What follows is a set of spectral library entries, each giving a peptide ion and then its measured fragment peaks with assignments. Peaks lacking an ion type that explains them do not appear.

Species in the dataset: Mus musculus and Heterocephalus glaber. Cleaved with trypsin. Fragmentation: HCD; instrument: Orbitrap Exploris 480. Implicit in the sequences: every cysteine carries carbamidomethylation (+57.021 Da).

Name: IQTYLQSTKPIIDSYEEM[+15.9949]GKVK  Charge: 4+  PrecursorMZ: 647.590
129.1022;0.77 y1-H2O
130.0863;0.14 y1-NH3
136.0758;0.92 Y immonium
147.1132;0.23 y1
183.1492;0.19 int(PI-CO)
211.1446;0.19 int(PI)
225.1236;0.29 b2-NH3
230.1147;0.09 int(QT)
230.1502;0.14 int(TK)
237.1237;1.00 int(TY-CO)
242.1503;0.79 b2
246.1811;0.12 y2
265.1189;0.64 int(TY)
343.1980;0.15 b3
378.2037;0.15 int(TYL)
431.2954;0.17 y4
439.2569;0.16 int(PIID)
488.2524;0.11 b4-H2O
489.2386;0.12 b4-NH3
506.2614;0.18 b4
514.3354;0.10 y5-CH4SO
543.7612;0.17 y9++
578.3333;0.23 y5
643.3777;0.14 y6-CH4SO
707.3779;0.33 y6
730.8868;0.11 y13-CH4SO++
762.8883;0.30 y13++
772.4196;0.19 y7-CH4SO
818.4091;0.12 y7-H2O
836.4175;0.42 y7
920.9790;0.25 y16++
935.4801;0.11 b8
976.0025;0.10 y17-H2O++
976.4989;0.24 y17-NH3++
985.0015;0.16 y17++
999.4811;0.14 y8
1009.5455;0.10 y18-CH4SO++
1022.5220;0.15 y9-CH4SO
1041.5497;0.22 y18++
1086.5092;0.21 y9
1137.5356;0.15 y10-CH4SO
1201.5415;0.36 y10
1250.6277;0.10 y11-CH4SO
1314.6385;0.20 y11
1460.7710;0.20 y13-CH4SO
1524.7628;0.28 y13
Est. probability: 99%

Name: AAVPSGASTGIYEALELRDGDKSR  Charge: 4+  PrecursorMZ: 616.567
136.0762;0.48 Y immonium
143.0821;0.17 b2
175.1189;0.26 y1
242.1162;0.22 int(PSG)
242.1505;0.19 b3
313.1532;0.15 int(PSGA)
390.2513;0.32 y3
562.2998;0.13 y5
594.8196;0.16 y10++
595.3237;0.21 y10++ 13C
630.3400;0.73 y11++
694.8661;0.41 y12++
741.3766;0.24 y21+++
776.3965;1.00 y13++
823.9164;0.15 y14-H2O++
861.4452;0.27 y15++
911.9767;0.21 y16++
955.4874;0.23 y17++
1019.5159;0.27 y19++
1020.0203;0.44 y19++ 13C
1063.0396;0.44 y20++
Est. probability: 99%

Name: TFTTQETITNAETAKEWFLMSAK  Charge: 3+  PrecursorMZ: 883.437
120.0809;0.13 F immonium
129.1023;0.10 y1-H2O
130.0863;0.05 y1-NH3
147.1129;0.07 y1
175.1075;0.04 int(TT-CO)
185.0922;0.10 int(TT-H2O)
203.1011;0.04 int(TT)
218.1498;0.07 y2
221.1287;1.00 a2
230.1138;0.11 int(TQ)
249.1237;0.41 b2
258.1093;0.06 int(QE)
305.1830;0.17 y3
313.1510;0.06 int(TTQ-H2O)
331.1618;0.04 int(TTQ)
332.1611;0.11 b3-H2O
341.1461;0.05 int(TQE-H2O)
350.1724;0.11 b3
359.1577;0.09 int(TQE)
416.1787;0.04 int(TNAE)
433.2077;0.10 b4-H2O
436.2224;0.12 y4
460.2063;0.07 int(TTQE)
549.3088;0.10 y5
561.2632;0.06 b5-H2O
656.3329;0.06 y11++
696.3798;0.09 y6
756.3870;0.04 y13++
813.4019;0.07 y14++
863.9297;0.24 y15++
920.4724;0.10 y16++
962.4963;0.04 y17-NH3++
970.9912;0.20 y17++
993.4865;0.03 y8-H2O
1011.4974;0.16 y8
1026.5114;0.05 y18-H2O++
1027.0121;0.07 y18-NH3++
1035.5178;0.21 y18++
1090.5482;0.05 y19-H2O++
1091.0334;0.10 y19-NH3++
1099.5571;0.07 y19++
1139.5892;0.11 y9
1150.0786;0.06 y20++
1200.5996;0.08 y21++
1210.6345;0.10 y10
1311.6783;0.12 y11
1440.7191;0.10 y12
1511.7655;0.07 y13
1625.7941;0.05 y14
1726.8469;0.09 y15
Est. probability: 99%